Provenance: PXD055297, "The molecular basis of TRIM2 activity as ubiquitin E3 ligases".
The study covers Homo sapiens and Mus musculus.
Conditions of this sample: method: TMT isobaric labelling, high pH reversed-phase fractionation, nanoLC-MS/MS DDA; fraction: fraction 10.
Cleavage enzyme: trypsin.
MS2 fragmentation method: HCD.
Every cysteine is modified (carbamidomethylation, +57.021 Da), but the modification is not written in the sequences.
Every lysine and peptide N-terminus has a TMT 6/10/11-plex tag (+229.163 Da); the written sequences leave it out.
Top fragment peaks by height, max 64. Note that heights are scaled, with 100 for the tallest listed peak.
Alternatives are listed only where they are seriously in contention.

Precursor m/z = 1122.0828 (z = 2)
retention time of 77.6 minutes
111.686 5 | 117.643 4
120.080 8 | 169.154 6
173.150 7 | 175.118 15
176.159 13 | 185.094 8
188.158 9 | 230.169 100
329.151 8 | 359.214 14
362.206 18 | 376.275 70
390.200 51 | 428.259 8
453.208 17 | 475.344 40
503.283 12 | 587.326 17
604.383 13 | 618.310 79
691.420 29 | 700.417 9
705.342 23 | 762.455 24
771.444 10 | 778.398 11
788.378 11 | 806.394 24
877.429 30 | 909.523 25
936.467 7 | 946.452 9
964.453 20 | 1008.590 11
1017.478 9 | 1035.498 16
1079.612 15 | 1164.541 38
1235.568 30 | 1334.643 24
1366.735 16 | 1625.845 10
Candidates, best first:
1. CIDSTASAEAVFASEVK [0.99]
Modifications: only the fixed ones | Theoretical neutral mass: 2242.1557 Da | Explained intensity: 84% | Backbone bonds with an ion: 16 of 16 | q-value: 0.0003 | Order not fixed by the main ion series: none
Peak annotations:
111.686 5 <n/a> | 117.643 4 <n/a>
120.080 8 <imm. F> | 169.154 6 <n/a>
173.150 7 <n/a> | 175.118 15 <n/a>
176.159 13 <n/a> | 185.094 8 <n/a>
188.158 9 <n/a> | 230.169 100 <intact tag>
329.151 8 <n/a> | 359.214 14 <n/a>
362.206 18 <a1> | 376.275 70 <y1>
390.200 51 <b1> | 428.259 8 <n/a>
453.208 17 <n/a> | 475.344 40 <y2>
503.283 12 <b2> | 587.326 17 <n/a>
604.383 13 <y3> | 618.310 79 <b3>
691.420 29 <y4> | 700.417 9 <n/a>
705.342 23 <b4> | 762.455 24 <y5>
771.444 10 <n/a> | 778.398 11 <a5>
788.378 11 <b5-H2O> | 806.394 24 <b5>
877.429 30 <b6> | 909.523 25 <y6>
936.467 7 <a7> | 946.452 9 <b7-H2O>
964.453 20 <b7> | 1008.590 11 <y7>
1017.478 9 <b8-H2O> | 1035.498 16 <b8>
1079.612 15 <y8> | 1164.541 38 <b9>
1235.568 30 <b10> | 1334.643 24 <b11>
1366.735 16 <y11> | 1625.845 10 <y14>